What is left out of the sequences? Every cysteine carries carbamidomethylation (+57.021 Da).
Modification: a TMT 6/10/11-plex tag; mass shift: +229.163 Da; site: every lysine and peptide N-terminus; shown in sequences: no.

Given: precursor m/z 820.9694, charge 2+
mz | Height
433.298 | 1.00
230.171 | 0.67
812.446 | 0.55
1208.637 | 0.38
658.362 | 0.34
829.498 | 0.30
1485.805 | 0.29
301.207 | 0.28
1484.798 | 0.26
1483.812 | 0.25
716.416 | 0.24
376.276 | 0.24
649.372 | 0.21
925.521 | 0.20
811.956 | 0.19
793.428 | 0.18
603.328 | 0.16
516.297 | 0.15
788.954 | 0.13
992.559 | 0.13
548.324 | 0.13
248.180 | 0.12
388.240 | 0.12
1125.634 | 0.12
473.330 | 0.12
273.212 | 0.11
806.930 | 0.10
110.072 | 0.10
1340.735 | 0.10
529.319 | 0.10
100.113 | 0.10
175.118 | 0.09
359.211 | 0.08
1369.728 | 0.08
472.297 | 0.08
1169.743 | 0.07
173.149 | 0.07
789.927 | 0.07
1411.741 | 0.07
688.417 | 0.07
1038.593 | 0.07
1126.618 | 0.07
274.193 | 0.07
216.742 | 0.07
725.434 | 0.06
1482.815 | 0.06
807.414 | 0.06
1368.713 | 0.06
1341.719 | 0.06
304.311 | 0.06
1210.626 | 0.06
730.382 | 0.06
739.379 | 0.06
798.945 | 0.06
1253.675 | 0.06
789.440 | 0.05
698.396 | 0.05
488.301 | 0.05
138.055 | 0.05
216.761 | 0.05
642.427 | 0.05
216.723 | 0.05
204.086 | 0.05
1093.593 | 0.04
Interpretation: ASQSLLYTDGK - 99%
Calculated mass: 1639.9187 Da
Bonds covered: 10 of 10
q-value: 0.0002
Measured neutral mass: 1639.924 Da
Labelled peaks:
230.171  intact tag
273.212  a1
301.207  b1
376.276  y1
388.240  b2
433.298  y2
488.301  a3
516.297  b3
548.324  y3
603.328  b4
649.372  y4
688.417  a5
698.396  b5-H2O
716.416  b5
811.956  precursor-H2O++
812.446  y5
829.498  b6
925.521  y6
992.559  b7
1038.593  y7
1093.593  b8
1125.634  y8
1208.637  b9
1340.735  y10

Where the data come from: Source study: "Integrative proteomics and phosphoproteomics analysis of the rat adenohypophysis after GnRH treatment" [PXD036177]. Organism: Rattus norvegicus. Recorded for this sample: material: adenohypophysis; multiplexed conditions: negative control and GnRH (gonadorelin) treated. Digested with trypsin. Spectra from Q Exactive HF, fragmentation method HCD.